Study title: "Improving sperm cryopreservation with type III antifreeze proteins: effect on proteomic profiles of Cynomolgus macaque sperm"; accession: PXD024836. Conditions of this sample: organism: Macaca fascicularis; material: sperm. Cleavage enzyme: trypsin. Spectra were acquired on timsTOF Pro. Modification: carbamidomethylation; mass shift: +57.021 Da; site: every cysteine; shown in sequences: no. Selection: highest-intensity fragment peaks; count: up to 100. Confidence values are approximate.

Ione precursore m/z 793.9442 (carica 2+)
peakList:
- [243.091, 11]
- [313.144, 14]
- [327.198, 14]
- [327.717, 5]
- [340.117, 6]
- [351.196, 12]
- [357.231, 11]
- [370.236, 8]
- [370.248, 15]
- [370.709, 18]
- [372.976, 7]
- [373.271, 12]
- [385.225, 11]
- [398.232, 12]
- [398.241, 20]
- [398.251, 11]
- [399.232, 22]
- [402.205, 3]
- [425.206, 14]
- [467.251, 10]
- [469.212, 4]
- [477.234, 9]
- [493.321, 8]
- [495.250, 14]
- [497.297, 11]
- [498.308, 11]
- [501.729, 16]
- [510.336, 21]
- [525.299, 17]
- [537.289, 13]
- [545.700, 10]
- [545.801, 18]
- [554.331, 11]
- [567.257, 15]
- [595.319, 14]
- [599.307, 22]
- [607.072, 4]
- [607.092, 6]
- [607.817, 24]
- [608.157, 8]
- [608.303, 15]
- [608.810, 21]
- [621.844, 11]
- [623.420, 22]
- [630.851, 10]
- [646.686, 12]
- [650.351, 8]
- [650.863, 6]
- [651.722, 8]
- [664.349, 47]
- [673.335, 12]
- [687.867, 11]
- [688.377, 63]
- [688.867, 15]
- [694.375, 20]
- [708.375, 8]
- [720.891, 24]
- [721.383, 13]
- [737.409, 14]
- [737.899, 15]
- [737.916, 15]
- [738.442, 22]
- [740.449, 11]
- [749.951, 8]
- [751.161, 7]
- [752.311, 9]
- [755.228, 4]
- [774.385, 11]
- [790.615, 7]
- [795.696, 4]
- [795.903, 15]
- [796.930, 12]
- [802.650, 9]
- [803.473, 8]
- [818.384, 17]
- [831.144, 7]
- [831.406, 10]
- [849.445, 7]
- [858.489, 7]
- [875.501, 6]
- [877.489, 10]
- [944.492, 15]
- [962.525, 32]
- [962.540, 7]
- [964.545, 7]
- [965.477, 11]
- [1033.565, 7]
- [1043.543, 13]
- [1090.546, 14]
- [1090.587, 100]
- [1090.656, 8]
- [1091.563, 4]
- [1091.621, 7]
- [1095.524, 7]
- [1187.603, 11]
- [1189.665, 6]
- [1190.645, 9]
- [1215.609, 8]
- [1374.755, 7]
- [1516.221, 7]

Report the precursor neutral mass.
1585.874 Da, where the mass equals 2 times (m/z − 1.00728).

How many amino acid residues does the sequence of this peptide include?
15 amino acid residues.

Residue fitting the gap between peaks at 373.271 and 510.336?
With a residue mass of 137.059, histidine (H) matches the gap of 137.065.

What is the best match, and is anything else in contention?
IVNAVGASHDIHLLK
Est. probability: 99%

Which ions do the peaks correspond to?
327.20 b3 | 373.27 y3 | 398.24 b4 | 493.32 y4-NH3 | 497.30 b5 | 510.34 y4 | 537.29 y10-NH3²⁺ | 545.80 y10²⁺ | 554.33 b6 | 599.31 b12-NH3²⁺ | 607.82 b12²⁺ | 621.84 y12-H2O²⁺ | 623.42 y5 | 630.85 y12²⁺ | 664.35 b13²⁺ | 687.87 y13²⁺ | 694.38 b8-H2O | 720.89 b14²⁺ | 737.41 y14²⁺ | 737.92 y14²⁺+i | 738.44 y6 | 849.45 b9 | 858.49 y7-NH3 | 875.50 y7 | 962.54 y8 | 1033.57 y9 | 1090.59 y10 | 1189.67 y11 | 1374.76 y13